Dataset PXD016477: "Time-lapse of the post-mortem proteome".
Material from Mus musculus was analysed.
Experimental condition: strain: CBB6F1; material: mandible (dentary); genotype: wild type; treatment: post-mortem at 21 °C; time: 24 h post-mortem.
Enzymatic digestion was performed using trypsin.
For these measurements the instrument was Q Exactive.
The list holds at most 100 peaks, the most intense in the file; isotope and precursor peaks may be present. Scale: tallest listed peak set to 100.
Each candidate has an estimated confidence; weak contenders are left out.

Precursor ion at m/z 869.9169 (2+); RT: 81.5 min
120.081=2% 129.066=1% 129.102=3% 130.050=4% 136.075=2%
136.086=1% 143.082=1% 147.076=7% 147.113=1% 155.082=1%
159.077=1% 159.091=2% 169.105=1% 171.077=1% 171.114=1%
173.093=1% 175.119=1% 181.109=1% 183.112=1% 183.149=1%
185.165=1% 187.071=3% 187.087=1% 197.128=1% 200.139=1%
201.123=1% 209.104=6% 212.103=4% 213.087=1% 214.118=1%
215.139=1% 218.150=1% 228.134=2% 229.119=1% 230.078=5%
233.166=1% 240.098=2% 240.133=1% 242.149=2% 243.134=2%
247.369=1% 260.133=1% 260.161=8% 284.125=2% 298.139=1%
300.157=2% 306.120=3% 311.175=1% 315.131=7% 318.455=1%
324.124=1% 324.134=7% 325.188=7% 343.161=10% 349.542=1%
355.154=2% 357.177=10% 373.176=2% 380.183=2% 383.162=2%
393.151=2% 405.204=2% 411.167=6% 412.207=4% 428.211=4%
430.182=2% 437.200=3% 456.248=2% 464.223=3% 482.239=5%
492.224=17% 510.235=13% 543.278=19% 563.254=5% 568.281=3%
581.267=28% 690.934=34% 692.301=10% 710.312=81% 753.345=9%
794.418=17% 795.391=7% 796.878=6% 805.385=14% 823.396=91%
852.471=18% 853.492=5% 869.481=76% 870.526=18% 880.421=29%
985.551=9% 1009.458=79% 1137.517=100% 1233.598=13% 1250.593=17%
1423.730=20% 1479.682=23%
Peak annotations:
m/z 147.076: y1
m/z 260.161: y2
m/z 209.104: b2
m/z 324.134: b3
m/z 411.167: b4
m/z 510.235: b5
m/z 581.267: b6
m/z 710.312: b7
m/z 823.396: b8
m/z 412.207: b8^2
m/z 880.421: b9
m/z 1009.458: b10
m/z 1137.517: b11
m/z 1250.593: b12
m/z 1479.682: b14
m/z 796.878: b15^2
m/z 129.066: y1-18
m/z 130.050: y1-17
m/z 242.149: y2-18
m/z 243.134: y2-17
m/z 357.177: y3-17
m/z 306.120: b3-18
m/z 393.151: b4-18
m/z 492.224: b5-18
m/z 563.254: b6-18
m/z 692.301: b7-18
m/z 805.385: b8-18
m/z 1233.598: b12-17
m/z 181.109: a2
m/z 482.239: a5
m/z 159.077: int(AD-28)
m/z 171.114: int(VA)
m/z 187.071: int(AD)
m/z 200.139: int(NL-28)
m/z 201.123: int(ID-28)
m/z 228.134: int(NL)
m/z 229.119: int(ID)
m/z 230.078: int(DN)
m/z 300.157: int(VAE)
m/z 315.131: int(GEQ)
m/z 343.161: int(IDN)
m/z 373.176: int(ADSV)
m/z 456.248: int(IDNL)
Peptide call: HADSVAELGEQIDNLQ (confident)
Mods: none; Theoretical neutral mass: 1737.8170 Da; Backbone bonds with an ion: 13 of 15; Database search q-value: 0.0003; Measured neutral mass: 1737.819 Da; Specificity: one end was not made by the enzyme